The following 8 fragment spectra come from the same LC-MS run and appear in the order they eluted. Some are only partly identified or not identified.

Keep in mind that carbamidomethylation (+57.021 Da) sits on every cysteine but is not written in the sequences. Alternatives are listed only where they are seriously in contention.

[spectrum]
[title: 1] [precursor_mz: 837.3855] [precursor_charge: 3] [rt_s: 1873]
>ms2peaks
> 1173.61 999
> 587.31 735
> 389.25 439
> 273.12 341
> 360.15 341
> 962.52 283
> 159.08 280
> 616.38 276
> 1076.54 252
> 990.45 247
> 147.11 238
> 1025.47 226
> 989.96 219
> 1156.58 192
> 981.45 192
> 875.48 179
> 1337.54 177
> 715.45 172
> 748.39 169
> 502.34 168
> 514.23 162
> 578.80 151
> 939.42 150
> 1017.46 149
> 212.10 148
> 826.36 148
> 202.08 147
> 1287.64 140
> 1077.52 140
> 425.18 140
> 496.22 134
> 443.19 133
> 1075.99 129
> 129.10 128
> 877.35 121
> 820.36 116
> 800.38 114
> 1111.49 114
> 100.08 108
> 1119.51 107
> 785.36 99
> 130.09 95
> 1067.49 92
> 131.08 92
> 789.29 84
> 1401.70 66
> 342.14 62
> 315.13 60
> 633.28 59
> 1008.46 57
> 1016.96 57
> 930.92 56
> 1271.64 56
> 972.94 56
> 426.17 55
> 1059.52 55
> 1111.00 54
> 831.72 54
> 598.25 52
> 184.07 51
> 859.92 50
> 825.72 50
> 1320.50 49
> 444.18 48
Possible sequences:
#1 TGNSTATCTTNNNPNSCVN(+0.98)IKKI	0.90
Explained intensity: 61%
Order not fixed by the main ion series: T1-G2, C8-N11, P14-N15, V18-I23
Peak annotations: 1173.61: y10 | 587.31: y10^2+ | 273.12: b3 | 360.15: b4 | 962.52: y8 | 159.08: b2 | 1025.47: y18^2+ | 989.96: y17^2+ | 1156.58: y10-NH3 | 981.45: y17-NH3^2+ | 875.48: y7 | 1337.54: b13 | 715.45: y6 | 514.23: b6-H2O | 578.80: y10-NH3^2+ | 1287.64: y11 | 443.19: b5-H2O | 1075.99: y19^2+ | 877.35: b9-NH3 | 800.38: y14-NH3^2+ | 1111.49: y20-NH3^2+ isotope | 1119.51: y20^2+ | 1067.49: y19-NH3^2+ | 131.08: a2 | 1401.70: y12 | 342.14: b4-H2O | 633.28: b7 | 1016.96: y18-NH3^2+ | 930.92: y16-NH3^2+ | 1059.52: y9-NH3 | 1111.00: y20-NH3^2+ | 831.72: p-NH3^3+ | 1320.50: b13-NH3 | 444.18: b5-NH3

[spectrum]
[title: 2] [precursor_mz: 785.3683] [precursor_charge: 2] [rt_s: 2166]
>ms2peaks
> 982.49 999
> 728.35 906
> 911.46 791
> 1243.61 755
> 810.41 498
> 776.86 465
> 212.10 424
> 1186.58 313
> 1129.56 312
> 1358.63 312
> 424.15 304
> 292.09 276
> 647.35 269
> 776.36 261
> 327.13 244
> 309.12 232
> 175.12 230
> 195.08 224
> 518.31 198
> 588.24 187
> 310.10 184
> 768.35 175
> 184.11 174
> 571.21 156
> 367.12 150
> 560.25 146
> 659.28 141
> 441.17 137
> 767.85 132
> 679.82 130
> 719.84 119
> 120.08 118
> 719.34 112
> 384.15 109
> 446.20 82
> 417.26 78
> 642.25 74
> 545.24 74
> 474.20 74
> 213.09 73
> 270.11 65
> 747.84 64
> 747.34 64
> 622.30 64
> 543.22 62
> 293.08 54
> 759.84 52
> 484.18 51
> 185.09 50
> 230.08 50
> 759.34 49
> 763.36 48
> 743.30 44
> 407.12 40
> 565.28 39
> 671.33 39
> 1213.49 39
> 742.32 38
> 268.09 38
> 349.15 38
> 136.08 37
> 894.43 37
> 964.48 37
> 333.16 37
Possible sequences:
#1 NPDGGFATYETKRGG	0.99
Explained intensity: 87%
Order not fixed by the main ion series: K12-R13
Peak annotations: 982.49: y9 | 728.35: y14^2+ | 911.46: y8 | 1243.61: y12 | 810.41: y7 | 776.86: p-NH3^2+ | 212.10: b2 | 1186.58: y11 | 1129.56: y10 | 1358.63: y13 | 424.15: b5-NH3 | 647.35: y6 | 776.36: p-H2O^2+ | 327.13: b3 | 309.12: b3-H2O | 195.08: b2-NH3 | 518.31: y5 | 588.24: b6 | 310.10: b3-NH3 | 184.11: a2 | 571.21: b6-NH3 | 367.12: b4-NH3 | 560.25: a6 | 659.28: b7 | 441.17: b5 | 679.82: y13^2+ | 719.84: y14-NH3^2+ | 120.08: F immonium | 719.34: b13^2+ | 384.15: b4 | 417.26: y4 | 642.25: b7-NH3 | 545.24: PDGGFA internal | 474.20: PDGGF internal | 213.09: PD internal | 270.11: PDG internal | 622.30: y12^2+ | 185.09: PD-CO internal | 230.08: DGG internal | 743.30: b8-NH3 | 565.28: y10^2+ | 742.32: b8-H2O | 136.08: Y immonium | 894.43: y8-NH3 | 964.48: y9-H2O | 333.16: GGFA internal

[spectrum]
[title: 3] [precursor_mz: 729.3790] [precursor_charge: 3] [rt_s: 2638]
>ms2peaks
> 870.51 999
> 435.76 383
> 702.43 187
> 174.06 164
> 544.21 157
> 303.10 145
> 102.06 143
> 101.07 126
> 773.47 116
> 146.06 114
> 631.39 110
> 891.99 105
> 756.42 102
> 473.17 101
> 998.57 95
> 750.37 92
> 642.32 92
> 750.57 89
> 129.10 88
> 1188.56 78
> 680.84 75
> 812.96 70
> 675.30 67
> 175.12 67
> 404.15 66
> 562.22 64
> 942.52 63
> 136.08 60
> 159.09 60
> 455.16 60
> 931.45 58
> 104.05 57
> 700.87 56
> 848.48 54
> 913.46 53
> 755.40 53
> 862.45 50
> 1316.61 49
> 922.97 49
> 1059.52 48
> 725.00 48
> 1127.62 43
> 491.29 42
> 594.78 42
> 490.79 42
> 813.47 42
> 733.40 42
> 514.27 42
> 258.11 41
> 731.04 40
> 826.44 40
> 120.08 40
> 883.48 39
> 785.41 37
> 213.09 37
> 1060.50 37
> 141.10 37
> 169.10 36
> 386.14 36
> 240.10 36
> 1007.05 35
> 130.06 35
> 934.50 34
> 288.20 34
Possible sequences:
#1 (+42.01)-METSALKQQEQPAATKIRN	0.99
Explained intensity: 75%
Order not fixed by the main ion series: K7-Q8, T15-N19
Peak annotations: 870.51: y8 | 435.76: y8^2+ | 702.43: y6 | 174.06: b1 | 544.21: b5-H2O | 303.10: b2 | 102.06: E immonium | 101.07: Q immonium | 773.47: y7 | 146.06: a1 | 631.39: y5 | 891.99: y16^2+ | 756.42: y13^2+ | 473.17: b4-H2O | 998.57: y9 | 1188.56: b10 | 812.96: y14^2+ | 675.30: b6 | 404.15: b3 | 562.22: b5 | 942.52: y17^2+ | 931.45: b8 | 104.05: M immonium | 848.48: y15^2+ | 1316.61: b11 | 1059.52: b9 | 1127.62: y10 | 491.29: y9-NH3^2+ | 594.78: b10^2+ | 490.79: y9-H2O^2+ | 514.27: KQQE internal | 258.11: QE internal | 883.48: y16-NH3^2+ | 141.10: PA-CO internal | 169.10: PA internal | 386.14: b3-H2O | 240.10: QE-H2O internal | 1007.05: y18^2+

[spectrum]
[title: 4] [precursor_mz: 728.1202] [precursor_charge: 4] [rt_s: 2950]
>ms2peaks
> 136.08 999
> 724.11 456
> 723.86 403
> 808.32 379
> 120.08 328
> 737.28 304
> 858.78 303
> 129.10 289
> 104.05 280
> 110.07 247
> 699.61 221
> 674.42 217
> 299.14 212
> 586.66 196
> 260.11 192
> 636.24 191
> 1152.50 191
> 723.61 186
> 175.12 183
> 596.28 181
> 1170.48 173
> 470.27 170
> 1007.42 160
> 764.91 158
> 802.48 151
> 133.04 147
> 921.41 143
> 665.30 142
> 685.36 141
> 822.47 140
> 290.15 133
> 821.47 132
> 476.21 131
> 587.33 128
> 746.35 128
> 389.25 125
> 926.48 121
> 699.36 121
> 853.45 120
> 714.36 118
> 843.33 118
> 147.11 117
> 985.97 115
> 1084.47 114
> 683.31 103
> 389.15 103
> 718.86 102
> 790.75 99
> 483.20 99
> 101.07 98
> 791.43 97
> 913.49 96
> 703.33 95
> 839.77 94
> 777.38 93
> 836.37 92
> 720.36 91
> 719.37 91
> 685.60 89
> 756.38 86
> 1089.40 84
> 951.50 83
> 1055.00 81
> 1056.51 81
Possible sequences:
#1 N(+0.98)GYGFINRNDTKEDVFVHQTAIKKN	0.70
#2 NGYGFINRN(+0.98)DTKEDVFVHQTAIKKN	0.10
#3 NGYGFIN(+0.98)RNDTKEDVFVHQTAIKKN	0.10
The doubt is over which residue is modified.
Peak annotations for the leading candidate: 136.08: Y immonium | 724.11: p-NH3^4+ isotope | 723.86: p-NH3^4+ | 120.08: F immonium | 858.78: y22^3+ | 110.07: H immonium | 699.61: y24^4+ isotope | 674.42: y6 | 586.66: y15^3+ | 1152.50: b10 | 723.61: p-H2O^4+ | 470.27: y8^2+ | 764.91: y13^2+ | 802.48: y7 | 389.25: y3 | 926.48: b24^3+ | 699.36: y24^4+ | 985.97: b17^2+ | 790.75: y20^3+ | 101.07: Q immonium | 703.33: b18^3+ | 839.77: y21^3+

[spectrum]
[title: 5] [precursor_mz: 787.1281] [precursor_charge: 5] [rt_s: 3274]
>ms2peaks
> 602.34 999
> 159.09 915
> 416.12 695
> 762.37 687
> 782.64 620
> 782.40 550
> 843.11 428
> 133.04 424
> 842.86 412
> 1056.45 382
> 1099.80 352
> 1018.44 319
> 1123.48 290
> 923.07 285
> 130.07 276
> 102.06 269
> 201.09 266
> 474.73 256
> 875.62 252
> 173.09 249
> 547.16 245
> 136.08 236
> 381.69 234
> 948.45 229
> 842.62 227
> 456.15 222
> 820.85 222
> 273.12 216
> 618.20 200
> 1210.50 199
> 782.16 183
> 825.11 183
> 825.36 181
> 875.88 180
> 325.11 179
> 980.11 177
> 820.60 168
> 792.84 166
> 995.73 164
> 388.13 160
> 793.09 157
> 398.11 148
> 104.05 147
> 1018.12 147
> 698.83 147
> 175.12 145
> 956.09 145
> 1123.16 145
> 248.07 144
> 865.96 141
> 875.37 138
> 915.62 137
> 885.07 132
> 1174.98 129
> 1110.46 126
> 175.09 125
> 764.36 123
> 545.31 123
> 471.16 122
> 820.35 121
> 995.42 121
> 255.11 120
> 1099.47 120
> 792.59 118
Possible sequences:
#1 EGSCMAEDDAVDIEHEN(+0.98)NNRFEEYEWCGQKRI	0.15
#2 EGSCMAEDDAVDIEHENNN(+0.98)RFEEYEWCGQKRI	0.15
#3 EGSCMAEDDAVDIEHENN(+0.98)NRFEEYEWCGQKRI	0.10
#4 EGSCMAEDDAVDIEHENNNRFEEYEWCGQ(+0.98)KRI	0.10
#5 another sequence or form	0.50
The doubt is over which residue is modified.
Peak annotations for the leading candidate: 159.09: W immonium | 416.12: b4-H2O | 133.04: C(cam) immonium | 1056.45: y25^3+ | 1099.80: y26^3+ isotope | 923.07: y21^3+ | 102.06: a1 | 547.16: b5-H2O | 136.08: Y immonium | 618.20: b6-H2O | 995.73: b25^3+ | 104.05: M immonium | 1018.12: y24^3+ | 956.09: y22^3+ | 1123.16: y27^3+ | 1099.47: y26^3+

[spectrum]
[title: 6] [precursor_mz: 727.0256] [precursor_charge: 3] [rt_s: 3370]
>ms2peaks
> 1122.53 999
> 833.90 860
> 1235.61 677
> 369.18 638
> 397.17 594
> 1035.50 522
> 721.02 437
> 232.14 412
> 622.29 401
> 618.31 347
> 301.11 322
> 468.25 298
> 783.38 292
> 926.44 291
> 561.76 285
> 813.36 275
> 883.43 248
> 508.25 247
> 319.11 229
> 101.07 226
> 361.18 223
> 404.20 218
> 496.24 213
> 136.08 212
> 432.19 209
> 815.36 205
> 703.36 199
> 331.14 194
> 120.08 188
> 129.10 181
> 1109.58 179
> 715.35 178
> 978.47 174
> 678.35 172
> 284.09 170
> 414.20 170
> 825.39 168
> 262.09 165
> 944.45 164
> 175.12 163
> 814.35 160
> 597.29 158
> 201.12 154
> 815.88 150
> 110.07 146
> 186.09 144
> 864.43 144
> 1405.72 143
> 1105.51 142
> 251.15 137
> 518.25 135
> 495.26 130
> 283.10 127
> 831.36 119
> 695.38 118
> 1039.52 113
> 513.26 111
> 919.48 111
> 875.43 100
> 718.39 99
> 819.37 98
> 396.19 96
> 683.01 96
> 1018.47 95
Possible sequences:
#1 QGDLVTCGILSGN(+0.98)KNFEGRL	0.45
#2 QGDLVTCGILSGNKN(+0.98)FEGRL	0.45
The doubt is over which residue is modified.
Peak annotations for the leading candidate: 1122.53: y10 | 833.90: y15^2+ | 1235.61: y11 | 397.17: b4-NH3 | 1035.50: y9 | 721.02: p-H2O^3+ | 618.31: y11^2+ | 301.11: b3 | 783.38: y14^2+ | 926.44: b9-H2O | 813.36: b8-H2O | 883.43: y16^2+ | 319.11: TCG internal | 101.07: a1 | 496.24: b5-NH3 | 432.19: TCGI internal | 703.36: y13^2+ | 331.14: CGI internal | 120.08: F immonium | 978.47: y8 | 284.09: b3-NH3 | 414.20: b4 | 825.39: y15-NH3^2+ | 262.09: TC internal | 944.45: b9 | 814.35: b8-NH3 | 597.29: b6-NH3 | 201.12: VT internal | 186.09: b2 | 1405.72: y13 | 1105.51: y10-NH3 | 518.25: y9^2+ | 495.26: b5-H2O | 283.10: b3-H2O | 831.36: b8 | 1039.52: b10-H2O | 513.26: b5 | 396.19: b4-H2O | 1018.47: y9-NH3

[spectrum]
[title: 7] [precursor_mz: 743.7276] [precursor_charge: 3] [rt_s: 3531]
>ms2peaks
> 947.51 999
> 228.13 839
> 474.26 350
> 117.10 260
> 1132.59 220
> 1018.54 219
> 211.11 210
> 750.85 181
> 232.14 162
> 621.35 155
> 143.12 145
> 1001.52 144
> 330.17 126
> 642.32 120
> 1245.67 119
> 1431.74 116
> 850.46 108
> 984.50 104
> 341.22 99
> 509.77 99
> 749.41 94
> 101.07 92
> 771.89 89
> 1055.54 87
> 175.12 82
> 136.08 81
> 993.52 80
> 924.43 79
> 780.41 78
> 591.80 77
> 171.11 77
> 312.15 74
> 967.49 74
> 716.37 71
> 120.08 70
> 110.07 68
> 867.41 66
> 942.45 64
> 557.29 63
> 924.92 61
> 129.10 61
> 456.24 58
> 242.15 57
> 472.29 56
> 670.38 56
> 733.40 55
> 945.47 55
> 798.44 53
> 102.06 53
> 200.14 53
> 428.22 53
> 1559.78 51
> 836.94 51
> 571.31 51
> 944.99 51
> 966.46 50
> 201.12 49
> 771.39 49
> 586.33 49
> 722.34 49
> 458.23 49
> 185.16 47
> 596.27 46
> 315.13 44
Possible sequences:
#1 VQLDTIQGELN(+0.98)APTQFKGRL	0.80
#2 VQLDTIQGELNAPTQ(+0.98)FKGRL	0.10
The doubt is over which residue is modified.
Peak annotations for the leading candidate: 228.13: b2 | 211.11: b2-NH3 | 1001.52: y18^2+ | 330.17: LDT internal | 1245.67: y11 | 1431.74: y13 | 984.50: b9 | 341.22: b3 | 101.07: Q immonium | 771.89: y14-NH3^2+ | 780.41: y14^2+ | 312.15: LDT-H2O internal | 716.37: y13^2+ | 120.08: F immonium | 557.29: b5 | 456.24: b4 | 670.38: b6 | 798.44: b7 | 102.06: E immonium | 200.14: a2 | 428.22: IQGE internal | 836.94: y15^2+ | 944.99: y17^2+ | 771.39: y14-H2O^2+ | 458.23: QLDT internal | 315.13: QGE internal

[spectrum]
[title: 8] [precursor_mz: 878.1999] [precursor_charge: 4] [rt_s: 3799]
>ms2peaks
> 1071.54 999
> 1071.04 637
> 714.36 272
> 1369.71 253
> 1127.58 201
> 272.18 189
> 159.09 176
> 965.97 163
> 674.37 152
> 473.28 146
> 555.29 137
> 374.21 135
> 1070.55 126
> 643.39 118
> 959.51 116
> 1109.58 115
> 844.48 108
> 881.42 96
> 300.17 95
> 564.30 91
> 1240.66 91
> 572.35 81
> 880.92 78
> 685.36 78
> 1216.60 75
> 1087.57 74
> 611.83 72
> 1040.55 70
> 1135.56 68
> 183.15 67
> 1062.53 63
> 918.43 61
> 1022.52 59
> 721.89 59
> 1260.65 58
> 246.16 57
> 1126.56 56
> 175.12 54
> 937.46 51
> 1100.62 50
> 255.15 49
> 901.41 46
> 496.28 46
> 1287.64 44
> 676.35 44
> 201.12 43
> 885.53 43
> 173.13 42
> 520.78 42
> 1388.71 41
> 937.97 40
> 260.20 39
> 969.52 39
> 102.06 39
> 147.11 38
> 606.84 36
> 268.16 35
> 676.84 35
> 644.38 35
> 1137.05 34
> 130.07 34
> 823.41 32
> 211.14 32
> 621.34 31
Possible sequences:
#1 WLSTRPEVASIEPLGLDEQQCSQKAVVQ(+0.98)ARL	0.70
#2 WLSTRPEVASIEPLGLDEQQCSQ(+0.98)KAVVQARL	0.15
The doubt is over which residue is modified.
Peak annotations for the leading candidate: 1071.54: y19^2+ isotope | 1071.04: y19^2+ | 714.36: y19^3+ | 1369.71: b12 | 1127.58: b10 | 272.18: a2 | 159.09: W immonium | 965.97: y17^2+ | 555.29: b10-H2O^2+ | 1109.58: b10-H2O | 881.42: y15^2+ isotope | 300.17: b2 | 564.30: b10^2+ | 1240.66: b11 | 880.92: y15^2+ | 685.36: b12^2+ | 611.83: b11-H2O^2+ | 1040.55: b9 | 1135.56: y20^2+ | 183.15: PL-CO internal | 1062.53: y19-NH3^2+ | 918.43: b24^3+ | 1022.52: y18^2+ | 1260.65: y11 | 1126.56: y20-H2O^2+ | 937.46: y16^2+ | 1100.62: y10 | 676.35: b12-H2O^2+ | 201.12: LS internal | 885.53: y8 | 520.78: b9^2+ | 1388.71: y12 | 969.52: b8 | 102.06: E immonium | 268.16: PLG internal | 676.84: b12-NH3^2+ | 823.41: y14^2+ | 211.14: PL internal

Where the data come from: Species: Homo sapiens. This is a methods study that refines preparation of the anti-K-GG (di-glycine remnant) antibody for routine enrichment and quantification of ubiquitination sites. Triple-SILAC Jurkat cells were left untreated or treated with the proteasome inhibitor MG132 or the deubiquitinase inhibitor PR-619, K-GG enriched and fractionated by basic reversed-phase chromatography. Separate runs titrate the protein input amount and the amount of crosslinked antibody. Conditions of this sample: extract: K-GG peptide immunoprecipitation; dose: 15 mg protein input. Fragmentation mode: HCD.